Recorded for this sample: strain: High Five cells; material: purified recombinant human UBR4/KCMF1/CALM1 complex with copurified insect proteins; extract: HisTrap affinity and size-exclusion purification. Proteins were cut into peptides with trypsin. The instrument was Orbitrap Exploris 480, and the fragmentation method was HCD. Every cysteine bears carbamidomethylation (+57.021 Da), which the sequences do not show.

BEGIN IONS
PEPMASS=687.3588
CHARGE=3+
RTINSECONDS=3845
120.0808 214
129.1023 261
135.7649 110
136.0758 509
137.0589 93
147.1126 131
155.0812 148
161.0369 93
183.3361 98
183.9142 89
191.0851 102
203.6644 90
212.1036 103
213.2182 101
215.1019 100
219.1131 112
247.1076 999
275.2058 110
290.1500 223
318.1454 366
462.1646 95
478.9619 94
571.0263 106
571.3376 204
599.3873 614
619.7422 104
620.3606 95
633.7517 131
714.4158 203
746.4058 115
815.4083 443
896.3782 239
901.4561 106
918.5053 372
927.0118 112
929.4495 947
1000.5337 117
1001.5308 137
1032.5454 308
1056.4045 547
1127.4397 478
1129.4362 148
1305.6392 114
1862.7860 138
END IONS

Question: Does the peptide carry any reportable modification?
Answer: Negative.

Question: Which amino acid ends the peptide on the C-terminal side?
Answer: Lysine [K].

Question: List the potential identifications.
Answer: ALRMVDENVNGFDPNIKK (prob. 0.99)

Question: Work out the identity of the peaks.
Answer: 120.08 (imm(F)) | 129.10 (y1-H2O) | 147.11 (y1) | 275.21 (y2) | 571.34 (b5) | 599.39 (y5) | 714.42 (y6) | 815.41 (b7) | 901.46 (a8) | 918.51 (y8) | 929.45 (b8) | 1032.55 (y9)

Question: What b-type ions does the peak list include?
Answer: b5, b7 and b8.

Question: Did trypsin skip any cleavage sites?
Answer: Yes: after R3 and K17 (2 in all).

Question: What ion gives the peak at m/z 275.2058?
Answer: m/z 275.2058 is y2: the last 2 residues (KK), charge 1+.